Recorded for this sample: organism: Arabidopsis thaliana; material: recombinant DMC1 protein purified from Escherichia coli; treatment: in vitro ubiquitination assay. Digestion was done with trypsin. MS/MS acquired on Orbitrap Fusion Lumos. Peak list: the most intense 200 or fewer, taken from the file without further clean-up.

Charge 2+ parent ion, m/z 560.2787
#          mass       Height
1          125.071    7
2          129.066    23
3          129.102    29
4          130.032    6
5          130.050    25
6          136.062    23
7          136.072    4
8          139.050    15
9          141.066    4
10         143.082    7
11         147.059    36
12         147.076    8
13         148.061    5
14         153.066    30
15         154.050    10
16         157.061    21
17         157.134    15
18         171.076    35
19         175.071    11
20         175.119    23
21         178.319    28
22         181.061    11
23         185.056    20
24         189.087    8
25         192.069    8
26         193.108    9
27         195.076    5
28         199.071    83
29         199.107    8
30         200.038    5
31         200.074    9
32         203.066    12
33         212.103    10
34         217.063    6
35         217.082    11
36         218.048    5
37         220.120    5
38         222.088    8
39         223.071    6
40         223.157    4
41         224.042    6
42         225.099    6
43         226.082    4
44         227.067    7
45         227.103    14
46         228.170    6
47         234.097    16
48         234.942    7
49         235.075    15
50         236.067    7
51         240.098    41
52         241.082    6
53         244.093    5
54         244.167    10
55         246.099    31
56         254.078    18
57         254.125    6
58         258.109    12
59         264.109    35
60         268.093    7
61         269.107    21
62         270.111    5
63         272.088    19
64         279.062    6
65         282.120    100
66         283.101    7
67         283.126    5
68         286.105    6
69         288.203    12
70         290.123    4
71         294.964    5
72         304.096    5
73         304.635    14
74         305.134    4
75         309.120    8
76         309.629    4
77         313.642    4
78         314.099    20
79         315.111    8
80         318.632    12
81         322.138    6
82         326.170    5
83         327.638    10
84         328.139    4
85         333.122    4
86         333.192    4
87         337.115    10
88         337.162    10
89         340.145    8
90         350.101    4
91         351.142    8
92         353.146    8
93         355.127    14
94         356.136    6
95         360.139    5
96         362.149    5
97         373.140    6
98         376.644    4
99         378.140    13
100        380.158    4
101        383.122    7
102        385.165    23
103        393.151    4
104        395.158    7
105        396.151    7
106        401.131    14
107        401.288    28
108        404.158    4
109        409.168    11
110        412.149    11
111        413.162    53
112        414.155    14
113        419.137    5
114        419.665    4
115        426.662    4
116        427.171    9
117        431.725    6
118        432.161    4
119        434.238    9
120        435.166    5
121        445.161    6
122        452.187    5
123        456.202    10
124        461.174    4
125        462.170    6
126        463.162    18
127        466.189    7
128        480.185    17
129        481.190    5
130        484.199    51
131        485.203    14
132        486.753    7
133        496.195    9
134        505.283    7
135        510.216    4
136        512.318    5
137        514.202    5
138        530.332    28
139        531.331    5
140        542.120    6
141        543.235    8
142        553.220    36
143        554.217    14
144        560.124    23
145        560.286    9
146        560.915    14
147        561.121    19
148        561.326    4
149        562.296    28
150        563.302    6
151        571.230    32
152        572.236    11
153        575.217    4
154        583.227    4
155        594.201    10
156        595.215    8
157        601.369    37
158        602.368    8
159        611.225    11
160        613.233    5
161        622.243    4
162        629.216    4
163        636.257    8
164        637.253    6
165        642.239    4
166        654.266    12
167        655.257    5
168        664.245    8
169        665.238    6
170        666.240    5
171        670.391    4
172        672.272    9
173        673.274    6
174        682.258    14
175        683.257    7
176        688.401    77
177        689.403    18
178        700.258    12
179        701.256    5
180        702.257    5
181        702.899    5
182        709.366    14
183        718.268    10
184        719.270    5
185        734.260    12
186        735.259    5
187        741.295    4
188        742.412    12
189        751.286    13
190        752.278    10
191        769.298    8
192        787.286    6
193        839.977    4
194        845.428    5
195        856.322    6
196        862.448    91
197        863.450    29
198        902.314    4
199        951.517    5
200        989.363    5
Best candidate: EQC[Propionamide]SAELLR
Chance of being right: 0.99
Other possibilities: n/a
Molecular formula: C45H78N14O17S; Calculated monoisotopic mass: 1118.5390 Da; Mass error: +3.4 ppm; Intensity explained: 18%; Bond coverage: 7 of 8; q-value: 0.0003; Neutral mass: 1118.543 Da; Stretches of unproven order: E1-Q2
Peak identities: y1+ (175.119), b2-H2O+ (240.098), b2-NH3+ (241.082), b2+ (258.109), y2+ (288.203), y3+ (401.288), a3+ (404.158), y7++ (431.725), b3+ (432.161), y8-H2O++ (486.753), y4-H2O+ (512.318), y4+ (530.332), y4+ iso1 (531.331), y5+ (601.369), y5+ iso1 (602.368), y6-H2O+ (670.391), y6+ (688.401), y6+ iso1 (689.403), y7-NH3+ (845.428), y7+ (862.448), y7+ iso1 (863.450)